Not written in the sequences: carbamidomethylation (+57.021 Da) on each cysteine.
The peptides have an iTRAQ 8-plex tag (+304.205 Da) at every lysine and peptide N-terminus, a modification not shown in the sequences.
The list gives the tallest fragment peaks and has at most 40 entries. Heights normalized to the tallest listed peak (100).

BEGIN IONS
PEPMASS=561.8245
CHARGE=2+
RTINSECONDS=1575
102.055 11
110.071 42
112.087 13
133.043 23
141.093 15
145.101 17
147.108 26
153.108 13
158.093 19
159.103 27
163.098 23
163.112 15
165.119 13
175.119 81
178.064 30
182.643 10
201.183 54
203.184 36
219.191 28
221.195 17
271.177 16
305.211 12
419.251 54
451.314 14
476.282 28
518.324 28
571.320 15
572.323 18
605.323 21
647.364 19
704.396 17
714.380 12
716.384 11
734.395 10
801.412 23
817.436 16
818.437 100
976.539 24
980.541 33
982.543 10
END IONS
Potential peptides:
* NVESTLR, secure, 98%
Modified residues: only the fixed ones
Calculated mass: 1121.6347 Da
Error: -0.3 ppm
Cleavages seen: 5 of 6
Protein match: Rho-associated protein kinase (ROCK2, A0A452EFS7)
Precursor neutral mass: 1121.634 Da
Assigned peaks: 175.119 -> y1+ | 419.251 -> b1+ | 476.282 -> y4+ | 518.324 -> b2+ | 605.323 -> y5+ | 158.093 -> y1-NH3+ | 647.364 -> b3+ | 704.396 -> y6+ | 817.436 -> b5-H2O+ | 271.177 -> y2-NH3+ | 112.087 -> R-NH3 immonium | 305.211 -> cleaved tag | 102.055 -> E immonium | 716.384 -> b4-H2O+ | 734.395 -> b4+

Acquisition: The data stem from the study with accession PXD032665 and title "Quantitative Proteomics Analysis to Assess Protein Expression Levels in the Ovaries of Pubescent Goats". The biological source of the sample is Capra hircus. Experimental condition: strain: Anhui white goat; material: ovary; itraq mix: prepubertal and pubertal ovaries. Protease used: trypsin. The instrument in this experiment was Q Exactive HF.